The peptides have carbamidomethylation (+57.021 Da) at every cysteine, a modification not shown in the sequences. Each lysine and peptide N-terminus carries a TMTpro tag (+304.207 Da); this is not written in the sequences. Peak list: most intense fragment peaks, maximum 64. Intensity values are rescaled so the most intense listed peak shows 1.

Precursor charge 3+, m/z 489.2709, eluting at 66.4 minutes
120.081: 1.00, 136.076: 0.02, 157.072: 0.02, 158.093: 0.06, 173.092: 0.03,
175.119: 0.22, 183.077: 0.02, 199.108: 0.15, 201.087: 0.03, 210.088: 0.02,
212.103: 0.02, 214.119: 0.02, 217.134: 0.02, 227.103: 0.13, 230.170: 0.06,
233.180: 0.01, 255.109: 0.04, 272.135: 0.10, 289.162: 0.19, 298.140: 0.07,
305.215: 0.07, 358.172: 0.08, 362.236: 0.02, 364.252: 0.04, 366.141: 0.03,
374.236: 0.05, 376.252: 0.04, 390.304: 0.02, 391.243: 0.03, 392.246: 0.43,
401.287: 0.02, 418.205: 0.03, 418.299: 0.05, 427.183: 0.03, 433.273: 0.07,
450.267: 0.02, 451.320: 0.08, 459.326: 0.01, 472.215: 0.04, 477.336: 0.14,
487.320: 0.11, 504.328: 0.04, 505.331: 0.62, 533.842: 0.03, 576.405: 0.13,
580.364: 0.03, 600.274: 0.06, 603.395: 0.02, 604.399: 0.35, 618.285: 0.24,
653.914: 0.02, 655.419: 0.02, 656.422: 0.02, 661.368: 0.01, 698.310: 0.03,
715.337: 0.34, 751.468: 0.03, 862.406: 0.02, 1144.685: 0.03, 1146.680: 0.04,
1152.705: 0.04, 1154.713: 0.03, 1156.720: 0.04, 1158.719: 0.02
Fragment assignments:
120.081	imm. F
505.331	b2
392.246	b1
604.399	b3
715.337	y6
618.285	y5
175.119	y1
289.162	y2
199.108	internal-PE-CO
477.336	a2
227.103	internal-PE
576.405	a3
487.320	b2-H2O
272.135	y2-NH3
358.172	y6^2
305.215	cleaved tag
298.140	internal-PEA
600.274	y5-H2O
158.093	y1-NH3
364.252	a1
472.215	y4-NH3
698.310	y6-NH3
427.183	internal-PEAE
201.087	internal-EA
418.205	y3
751.468	b4
173.092	internal-EA-CO
862.406	y7
183.077	internal-EA-H2O
Putative peptide: SLVFPEAENR 99%
Modified residues: only the fixed ones
Elemental formula: C59[13C]7H105N15[15N]2O20
Calculated monoisotopic mass: 1464.7897 Da
Precursor mass error: +0.8 ppm
Intensity explained: 82%
Bonds covered: 8 of 9
Organism: Rattus norvegicus

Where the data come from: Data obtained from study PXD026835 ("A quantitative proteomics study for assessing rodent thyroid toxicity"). The material is from Rattus norvegicus. Sample details: strain: Wistar (RjHan:WI), male; material: liver; fraction: 1. Digestion enzyme: trypsin. Data were collected with HCD fragmentation on Q Exactive HF.